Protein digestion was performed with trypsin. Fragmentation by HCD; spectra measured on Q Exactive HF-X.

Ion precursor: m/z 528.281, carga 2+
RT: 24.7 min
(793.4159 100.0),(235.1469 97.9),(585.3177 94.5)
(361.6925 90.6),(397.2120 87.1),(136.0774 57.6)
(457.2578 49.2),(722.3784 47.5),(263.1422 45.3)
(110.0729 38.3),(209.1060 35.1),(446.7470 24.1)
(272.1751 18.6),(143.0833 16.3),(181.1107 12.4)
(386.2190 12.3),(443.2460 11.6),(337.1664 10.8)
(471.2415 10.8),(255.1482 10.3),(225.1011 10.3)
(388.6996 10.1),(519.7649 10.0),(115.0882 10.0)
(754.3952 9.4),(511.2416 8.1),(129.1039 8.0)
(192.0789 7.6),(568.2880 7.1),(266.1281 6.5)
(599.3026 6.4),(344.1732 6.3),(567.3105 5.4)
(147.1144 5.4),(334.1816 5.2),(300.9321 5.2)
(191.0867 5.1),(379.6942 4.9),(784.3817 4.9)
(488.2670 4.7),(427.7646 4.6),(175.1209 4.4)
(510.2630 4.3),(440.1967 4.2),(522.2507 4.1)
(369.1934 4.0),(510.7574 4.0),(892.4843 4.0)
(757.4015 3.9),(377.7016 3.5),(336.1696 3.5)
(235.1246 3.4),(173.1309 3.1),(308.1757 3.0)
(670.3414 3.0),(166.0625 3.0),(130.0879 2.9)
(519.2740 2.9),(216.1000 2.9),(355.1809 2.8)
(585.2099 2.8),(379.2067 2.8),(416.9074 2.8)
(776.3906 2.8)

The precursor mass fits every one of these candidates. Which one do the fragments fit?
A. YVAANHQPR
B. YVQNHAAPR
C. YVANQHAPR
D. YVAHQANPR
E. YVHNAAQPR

Answer: D
Matched ions (b and y): 11 for A, 8 for B, 11 for C, 17 for D and 8 for E.

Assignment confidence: firm, 99%
Interpreted peaks:
imm. H: 110.0729
imm. Y: 136.0774
y1: 175.1209
int AH-CO: 181.1107
int AH: 209.1060
a2: 235.1469
y2-NH3: 255.1482
b2: 263.1422
int HQ: 266.1281
y2: 272.1751
int VAH: 308.1757
b3: 334.1816
int AHQ: 337.1664
y6^2: 361.6925
y3-NH3: 369.1934
y3: 386.2190
y7-NH3^2: 388.6996
y7^2: 397.2120
a4: 443.2460
y8^2: 446.7470
y4: 457.2578
b4: 471.2415
parent-H2O^2: 519.2740
parent-NH3^2: 519.7649
y5-NH3: 568.2880
y5: 585.3177
b5: 599.3026
b6: 670.3414
y6: 722.3784
y7-NH3: 776.3906
b7: 784.3817
y7: 793.4159
y8: 892.4843